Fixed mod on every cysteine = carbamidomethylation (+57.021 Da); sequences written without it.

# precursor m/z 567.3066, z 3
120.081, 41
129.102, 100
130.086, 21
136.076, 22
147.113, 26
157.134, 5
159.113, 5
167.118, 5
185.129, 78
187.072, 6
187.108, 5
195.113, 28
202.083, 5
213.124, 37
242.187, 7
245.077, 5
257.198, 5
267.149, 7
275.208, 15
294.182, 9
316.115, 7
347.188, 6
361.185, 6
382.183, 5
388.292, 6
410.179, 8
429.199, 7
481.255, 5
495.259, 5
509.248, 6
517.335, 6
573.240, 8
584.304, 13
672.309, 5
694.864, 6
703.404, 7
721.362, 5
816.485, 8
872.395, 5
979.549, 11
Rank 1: [Delta:H(2)C(2)]-VSVSNAHYLADELKK (confidence 90%)
Mass error: +2.3 ppm; Explained intensity: 83%; Bonds covered: 10 of 14; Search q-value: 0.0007; Source protein: Glycine cleavage system P protein, subunit 1 (gcvP1, Q73M84); Organism: Treponema denticola
Matched peaks: 129.10 -> y1-H2O | 185.13 -> a2 | 213.12 -> b2 | 195.11 -> b2-H2O | 147.11 -> y1 | 136.08 -> immonium Y | 130.09 -> y1-NH3 | 275.21 -> y2 | 584.30 -> b6 | 979.55 -> y8 | 294.18 -> b3-H2O | 816.49 -> y7 | 410.18 -> internal SNAH | 316.12 -> internal ADE | 429.20 -> internal LADE | 242.19 -> internal LK | 703.40 -> y6 | 361.19 -> b7 2+ | 187.07 -> internal AD | 694.86 -> y12 2+ | 517.34 -> y4 | 388.29 -> y3 | 257.20 -> y2-H2O | 495.26 -> b5-H2O | 721.36 -> b7 | 202.08 -> internal SN | 159.11 -> internal SV-CO | 245.08 -> internal DE | 187.11 -> internal SV

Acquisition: The sample was obtained from Treponema denticola ATCC 35405. Conditions of this sample: strain: ATCC 35405. Proteins were cut into peptides with trypsin. Instrument used: Q Exactive. Fragmentation used: HCD.